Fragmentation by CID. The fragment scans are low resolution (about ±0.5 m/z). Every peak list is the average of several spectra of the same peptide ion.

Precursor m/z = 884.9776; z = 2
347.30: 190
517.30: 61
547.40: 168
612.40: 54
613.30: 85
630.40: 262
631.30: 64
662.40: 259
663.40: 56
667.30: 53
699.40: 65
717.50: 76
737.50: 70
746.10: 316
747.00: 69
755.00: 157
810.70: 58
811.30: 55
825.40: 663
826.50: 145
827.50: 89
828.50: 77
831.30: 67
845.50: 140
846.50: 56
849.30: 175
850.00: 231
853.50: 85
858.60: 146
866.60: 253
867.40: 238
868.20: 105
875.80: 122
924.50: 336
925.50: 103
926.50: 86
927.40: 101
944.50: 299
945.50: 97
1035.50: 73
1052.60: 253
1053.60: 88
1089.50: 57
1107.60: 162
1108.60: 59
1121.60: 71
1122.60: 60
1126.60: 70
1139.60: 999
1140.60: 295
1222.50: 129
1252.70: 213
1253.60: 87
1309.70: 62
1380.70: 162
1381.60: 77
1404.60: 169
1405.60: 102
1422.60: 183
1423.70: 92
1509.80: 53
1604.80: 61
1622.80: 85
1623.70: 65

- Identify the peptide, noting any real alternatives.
  LFQQLSQVYDSISLK
P(correct): 0.99

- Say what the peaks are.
  1139.60 y10
825.40 y7
924.50 y8
746.10 y13-18^2
944.50 b8
1140.60 y10 iso1
630.40 b5
662.40 y6
1052.60 y9
1252.70 y11
347.30 y3
1422.60 b12
547.40 y5
1107.60 b9
1380.70 y12
755.00 y13^2
826.50 y7 iso1
845.50 b7
1222.50 b10
875.80 precursor-18^2
925.50 y8 iso1
945.50 b8 iso1
1423.70 b12 iso1
1053.60 y9 iso1
1253.60 y11 iso1
1622.80 b14
613.30 b5-17
1381.60 y12 iso1
717.50 b6
1035.50 y9-17
1121.60 y10-18
1623.70 b14 iso1
699.40 b6-18
631.30 b5 iso1
1309.70 b11
1604.80 b14-18
517.30 b4
1108.60 b9 iso1
1089.50 b9-18
846.50 b7 iso1
663.40 y6 iso1
612.40 b5-18
1509.80 b13

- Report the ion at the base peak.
  m/z 1139.60 is due to y10, that is, the last 10 residues (SQVYDSISLK), charge 1+.